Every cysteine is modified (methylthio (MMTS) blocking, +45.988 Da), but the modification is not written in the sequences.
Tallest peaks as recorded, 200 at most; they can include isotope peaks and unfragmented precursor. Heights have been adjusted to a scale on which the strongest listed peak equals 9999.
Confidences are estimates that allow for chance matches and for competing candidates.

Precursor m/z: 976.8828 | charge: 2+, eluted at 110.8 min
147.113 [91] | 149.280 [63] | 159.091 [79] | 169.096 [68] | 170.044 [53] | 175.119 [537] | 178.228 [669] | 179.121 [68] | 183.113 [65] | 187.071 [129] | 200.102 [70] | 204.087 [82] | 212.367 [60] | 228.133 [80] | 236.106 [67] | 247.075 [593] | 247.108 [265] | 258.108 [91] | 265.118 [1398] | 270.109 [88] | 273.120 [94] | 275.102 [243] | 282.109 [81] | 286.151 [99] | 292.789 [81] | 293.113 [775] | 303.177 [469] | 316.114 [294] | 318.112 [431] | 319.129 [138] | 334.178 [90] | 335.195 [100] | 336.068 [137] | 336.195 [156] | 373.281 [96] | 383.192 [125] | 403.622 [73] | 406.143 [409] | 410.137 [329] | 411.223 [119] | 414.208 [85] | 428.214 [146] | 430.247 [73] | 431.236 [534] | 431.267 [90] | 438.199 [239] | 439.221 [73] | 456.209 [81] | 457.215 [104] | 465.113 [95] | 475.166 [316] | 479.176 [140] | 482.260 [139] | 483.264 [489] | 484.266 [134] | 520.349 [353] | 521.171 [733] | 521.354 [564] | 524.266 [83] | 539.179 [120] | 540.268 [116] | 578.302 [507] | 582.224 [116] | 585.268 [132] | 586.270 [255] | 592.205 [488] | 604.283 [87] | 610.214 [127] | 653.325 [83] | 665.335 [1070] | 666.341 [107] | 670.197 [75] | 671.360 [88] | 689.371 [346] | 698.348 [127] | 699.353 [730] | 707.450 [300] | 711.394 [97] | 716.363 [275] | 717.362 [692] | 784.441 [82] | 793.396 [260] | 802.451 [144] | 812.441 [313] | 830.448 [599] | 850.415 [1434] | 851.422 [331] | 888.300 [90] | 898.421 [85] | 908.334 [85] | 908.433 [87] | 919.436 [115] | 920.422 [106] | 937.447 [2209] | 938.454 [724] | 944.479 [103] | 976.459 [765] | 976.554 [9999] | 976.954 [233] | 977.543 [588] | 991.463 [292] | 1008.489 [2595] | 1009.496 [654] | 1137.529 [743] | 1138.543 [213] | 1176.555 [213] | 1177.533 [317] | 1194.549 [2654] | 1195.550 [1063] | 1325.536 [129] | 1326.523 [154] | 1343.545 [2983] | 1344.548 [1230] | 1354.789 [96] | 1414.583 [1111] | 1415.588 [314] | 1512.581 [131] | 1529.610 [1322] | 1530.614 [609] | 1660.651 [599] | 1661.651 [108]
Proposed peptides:
1. EYMDACGEASGQSFQQR, probability 99%
PTMs: only the fixed ones
Formula: C78H117N23O30S3
Calculated monoisotopic mass: 1951.7499 Da
Error: +0.6 ppm
Share of listed intensity explained: 58%
Bonds covered: 15 of 16
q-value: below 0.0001
From protein: Zinc finger CCHC domain-containing protein 8 (Zcchc8, Q9CYA6)
Position in protein: 260-276
Taxon: Mus musculus
Precursor neutral mass: 1951.751 Da
Residues whose order the peaks leave open: E1-Y2
Fragment ions: 1343.545 y12, 1194.549 y11, 1008.489 y9, 937.447 y8, 850.415 y7, 265.118 a2, 1529.610 y14, 1344.548 y12+i, 1414.583 y13, 665.335 y5, 1195.550 y11+i, 293.113 b2, 1137.529 y10, 521.171 b4-H2O, 938.454 y8+i, 1009.496 y9+i, 1530.614 y14+i, 1660.651 y15, 247.075 int. MD, 175.119 y1, 431.236 y3, 578.302 y4, 592.205 b5-H2O, 303.177 y2, 318.112 int. MDA, 406.143 b3-H2O, 851.422 y7+i, 410.137 int. YMD, 1177.533 y11-NH3, 1415.588 y13+i, 991.463 y9-NH3, 793.396 y6, 275.102 b2-H2O, 1326.523 y12-NH3, 336.068 int. DAC, 1512.581 y14-NH3, 1325.536 y12-H2O, 187.071 int. DA, 610.214 b5, 539.179 b4, 582.224 a5, 919.436 y8-H2O, 1661.651 y15+i, 666.341 y5+i, 920.422 y8-NH3, 286.151 y2-NH3, 273.120 int. SGQ, 258.108 int. GEA, 414.208 y3-NH3

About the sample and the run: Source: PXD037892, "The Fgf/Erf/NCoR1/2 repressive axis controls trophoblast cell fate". The sample originates from Mus musculus. Sample conditions: strain: TSGFP trophoblast stem cell line; material: trophoblast stem cells; genotype: Tbl1x-3xFlag overexpression; treatment: PD0325901; dose: 3 µM; extract: anti-FLAG co-immunoprecipitation of nuclear extract, on-bead digest; method: Orbitrap Fusion Lumos. Cleavage enzyme: trypsin. Fragmentation: HCD.